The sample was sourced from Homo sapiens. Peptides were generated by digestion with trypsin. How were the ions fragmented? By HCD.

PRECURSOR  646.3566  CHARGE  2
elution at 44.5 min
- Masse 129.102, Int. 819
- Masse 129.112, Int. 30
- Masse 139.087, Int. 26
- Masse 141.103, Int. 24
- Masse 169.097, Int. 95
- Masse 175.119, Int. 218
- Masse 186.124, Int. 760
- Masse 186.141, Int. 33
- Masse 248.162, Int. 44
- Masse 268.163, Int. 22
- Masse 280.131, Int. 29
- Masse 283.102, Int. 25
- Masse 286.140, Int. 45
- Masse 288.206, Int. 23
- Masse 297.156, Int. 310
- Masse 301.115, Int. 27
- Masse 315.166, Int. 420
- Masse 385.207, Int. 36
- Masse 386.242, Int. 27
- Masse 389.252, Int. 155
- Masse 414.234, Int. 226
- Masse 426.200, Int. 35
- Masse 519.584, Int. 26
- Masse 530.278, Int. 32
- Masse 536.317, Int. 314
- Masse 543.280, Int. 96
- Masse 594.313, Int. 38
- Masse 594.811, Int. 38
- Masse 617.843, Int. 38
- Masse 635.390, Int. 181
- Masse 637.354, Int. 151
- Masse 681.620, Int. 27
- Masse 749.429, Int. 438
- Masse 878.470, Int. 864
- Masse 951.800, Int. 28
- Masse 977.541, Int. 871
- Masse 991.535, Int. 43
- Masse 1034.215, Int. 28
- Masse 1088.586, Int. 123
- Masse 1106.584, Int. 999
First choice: GKEVENVFTIR 99%
Mods: none
Elemental formula: C57H94N16O18
Calculated mass: 1290.6932 Da
Mass error: +4.2 ppm
Explained intensity: 82%
Bonds covered: 10 of 10
Source protein: Apoptosis-inducing factor 3 (AIFM3, Q96NN9)
Organism: Homo sapiens
Peak assignments: immonium R (129.112), b2-17 (169.097), y1 (175.119), b2 (186.124), y2 (288.206), b3-18 (297.156), b3 (315.166), a4 (386.242), y3 (389.252), b4 (414.234), y4 (536.317), b5 (543.280), y10^2 (617.843), y5 (635.390), parent-18^2 (637.354), y6 (749.429), y7 (878.470), y8 (977.541), y9-18 (1088.586), y9 (1106.584)